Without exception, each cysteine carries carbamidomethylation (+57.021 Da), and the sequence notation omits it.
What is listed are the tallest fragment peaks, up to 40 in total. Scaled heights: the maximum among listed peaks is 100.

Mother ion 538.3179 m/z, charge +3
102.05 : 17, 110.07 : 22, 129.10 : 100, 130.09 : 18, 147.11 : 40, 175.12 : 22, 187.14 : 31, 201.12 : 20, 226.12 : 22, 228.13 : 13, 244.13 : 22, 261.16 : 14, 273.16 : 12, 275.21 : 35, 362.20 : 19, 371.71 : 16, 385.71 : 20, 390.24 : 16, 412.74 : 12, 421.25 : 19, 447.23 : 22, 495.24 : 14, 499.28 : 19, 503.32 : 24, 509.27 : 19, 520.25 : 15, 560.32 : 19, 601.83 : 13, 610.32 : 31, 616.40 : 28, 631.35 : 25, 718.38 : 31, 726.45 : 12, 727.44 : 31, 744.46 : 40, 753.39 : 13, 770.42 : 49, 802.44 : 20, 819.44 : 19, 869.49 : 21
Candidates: none found
Measured neutral mass: 1611.932 Da

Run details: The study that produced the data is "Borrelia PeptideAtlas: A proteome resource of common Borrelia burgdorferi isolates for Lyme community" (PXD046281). Sampled organism(s): Borreliella burgdorferi. Recorded for this sample: run type: fraction series; strain: B31-5A4; extract: total proteome, high pH reversed-phase fractionation; fraction: fraction 4.